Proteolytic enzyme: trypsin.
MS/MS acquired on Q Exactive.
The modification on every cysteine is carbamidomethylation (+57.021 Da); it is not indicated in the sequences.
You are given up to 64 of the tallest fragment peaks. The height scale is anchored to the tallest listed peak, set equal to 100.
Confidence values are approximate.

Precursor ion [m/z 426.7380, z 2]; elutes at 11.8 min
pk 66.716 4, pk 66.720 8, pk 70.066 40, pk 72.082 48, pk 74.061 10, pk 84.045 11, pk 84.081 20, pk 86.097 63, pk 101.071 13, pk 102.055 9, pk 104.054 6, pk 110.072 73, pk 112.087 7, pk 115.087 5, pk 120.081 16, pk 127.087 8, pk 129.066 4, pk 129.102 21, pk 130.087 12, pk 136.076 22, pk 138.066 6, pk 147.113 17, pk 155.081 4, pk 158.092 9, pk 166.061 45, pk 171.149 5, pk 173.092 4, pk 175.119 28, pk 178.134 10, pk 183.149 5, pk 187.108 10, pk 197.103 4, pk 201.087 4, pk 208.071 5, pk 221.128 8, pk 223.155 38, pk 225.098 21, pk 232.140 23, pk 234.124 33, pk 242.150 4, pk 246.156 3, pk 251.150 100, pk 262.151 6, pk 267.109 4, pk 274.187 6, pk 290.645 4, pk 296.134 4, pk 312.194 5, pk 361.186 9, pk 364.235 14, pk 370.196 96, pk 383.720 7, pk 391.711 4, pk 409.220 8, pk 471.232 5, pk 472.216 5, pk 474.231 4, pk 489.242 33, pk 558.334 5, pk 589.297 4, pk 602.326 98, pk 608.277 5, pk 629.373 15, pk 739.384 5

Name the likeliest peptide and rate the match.
LHLQEGR
Match probability: 99%
Not ruled out: none

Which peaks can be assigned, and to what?
y1 +R 175.12; y2 +G 232.14; y3 +E 361.19; y4 +Q 489.24; y5 +L 602.33; y6 +H 739.38; y6++ 370.20; b2 +LH 251.15; b3 +L 364.24; y1-NH3 158.09; y4-H2O 471.23; y4-NH3 472.22; a2 223.16; LQ internal 242.15; Imm-E-H2O 84.05; Imm-L/I 86.10; Imm-Q 101.07; Imm-E 102.06; Imm-H 110.07; Imm-R-NH3 112.09

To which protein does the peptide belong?
Heme ABC exporter, ATP-binding protein CcmA (ccmA, Q1D7B6), residues 209 to 215.